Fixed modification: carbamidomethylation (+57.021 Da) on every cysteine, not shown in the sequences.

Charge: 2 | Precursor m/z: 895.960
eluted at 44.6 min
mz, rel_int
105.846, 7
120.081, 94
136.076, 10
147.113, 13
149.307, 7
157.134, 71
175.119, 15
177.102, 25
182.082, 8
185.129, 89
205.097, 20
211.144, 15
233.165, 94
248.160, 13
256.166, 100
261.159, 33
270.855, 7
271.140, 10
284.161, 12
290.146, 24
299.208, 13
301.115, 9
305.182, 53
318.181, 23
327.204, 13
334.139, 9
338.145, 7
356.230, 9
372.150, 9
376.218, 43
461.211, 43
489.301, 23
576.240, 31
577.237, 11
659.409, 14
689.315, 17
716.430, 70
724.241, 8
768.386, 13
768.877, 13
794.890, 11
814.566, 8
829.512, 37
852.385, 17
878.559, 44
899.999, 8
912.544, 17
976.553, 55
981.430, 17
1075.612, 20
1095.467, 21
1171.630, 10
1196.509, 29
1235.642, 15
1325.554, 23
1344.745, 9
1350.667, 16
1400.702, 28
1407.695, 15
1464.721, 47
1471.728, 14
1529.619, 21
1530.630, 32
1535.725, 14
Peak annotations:
b3 256.166
b2 185.129
a2 157.134
y8 716.430
y10 976.553
y3 305.182
y15 1464.721
y4 376.218
y9 829.512
y5 489.301
y11 1075.612
y13 1350.667
y14 1407.695
y12 1235.642
y7 659.409
y16 1535.725
b4 327.204
y16^2+ 768.386
a4 299.208
y1 147.113
y2 248.160
y17-18^2+ 794.890
int. AGGD 301.115
Interpretation: ALAAGGDCVM[Oxidation]LGGLLAGTK (confidence 99%)
Modified residues: oxidation on M10
Molecular formula: C75H131N21O25S2
Monoisotopic mass: 1789.9066 Da
Matched intensity: 47%
Cleavages seen: 16 of 18
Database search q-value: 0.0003
Measured neutral mass: 1789.905 Da
Stretches of unproven order: A1-L2, G13-L14

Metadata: The protease used was trypsin. Spectra were recorded on Q Exactive HF using HCD fragmentation.